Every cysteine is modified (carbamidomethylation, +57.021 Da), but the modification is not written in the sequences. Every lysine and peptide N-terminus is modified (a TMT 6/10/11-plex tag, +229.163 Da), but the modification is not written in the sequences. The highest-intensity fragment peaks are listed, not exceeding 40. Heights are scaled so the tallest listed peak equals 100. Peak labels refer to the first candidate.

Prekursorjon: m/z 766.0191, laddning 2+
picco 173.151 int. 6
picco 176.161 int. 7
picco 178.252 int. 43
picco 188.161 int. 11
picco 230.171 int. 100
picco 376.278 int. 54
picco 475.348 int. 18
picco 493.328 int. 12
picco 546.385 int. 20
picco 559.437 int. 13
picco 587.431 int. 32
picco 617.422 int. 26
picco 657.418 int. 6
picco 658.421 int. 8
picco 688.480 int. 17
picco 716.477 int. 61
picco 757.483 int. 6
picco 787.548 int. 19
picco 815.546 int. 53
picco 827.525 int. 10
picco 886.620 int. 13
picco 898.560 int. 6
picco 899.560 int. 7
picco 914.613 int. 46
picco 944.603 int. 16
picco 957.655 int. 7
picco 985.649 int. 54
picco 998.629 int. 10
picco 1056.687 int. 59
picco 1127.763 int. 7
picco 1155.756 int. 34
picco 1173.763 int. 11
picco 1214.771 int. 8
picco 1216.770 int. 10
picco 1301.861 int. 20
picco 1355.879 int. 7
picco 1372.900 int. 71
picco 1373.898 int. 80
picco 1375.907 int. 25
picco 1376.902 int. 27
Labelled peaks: 230.171 intact tag; 376.278 y1; 475.348 y2; 493.328 b5²⁺; 546.385 y3; 559.437 a1; 587.431 b1; 617.422 y4; 688.480 a2; 716.477 b2; 787.548 a3; 815.546 b3; 886.620 a4; 914.613 b4; 944.603 y7; 957.655 a5; 985.649 b5; 1056.687 b6; 1127.763 a7; 1155.756 b7
Candidate: KEVVAAVK
Conf.: 99%
Runners-up: nothing close
Modified residues: only the fixed ones; Formula: C62[13C]12H130N13[15N]3O17; Calculated mass: 1530.0113 Da; Error: +8.0 ppm; Backbone bonds with an ion: 7 of 7; Protein's organism: Desulfitobacterium hafniense; Residues the ladder does not order: none

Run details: The sample was sourced from Desulfitobacterium hafniense DCB-2. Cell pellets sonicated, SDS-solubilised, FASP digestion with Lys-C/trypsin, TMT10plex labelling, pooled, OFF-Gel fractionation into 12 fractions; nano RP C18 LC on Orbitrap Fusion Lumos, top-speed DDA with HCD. Experimental condition: strain: DCB-2; material: cells; extract: OFF-Gel peptide fraction; fraction: 11. The proteins were cleaved with trypsin. The peptide ions were fragmented by HCD; the mass spectrometer was Orbitrap Fusion Lumos.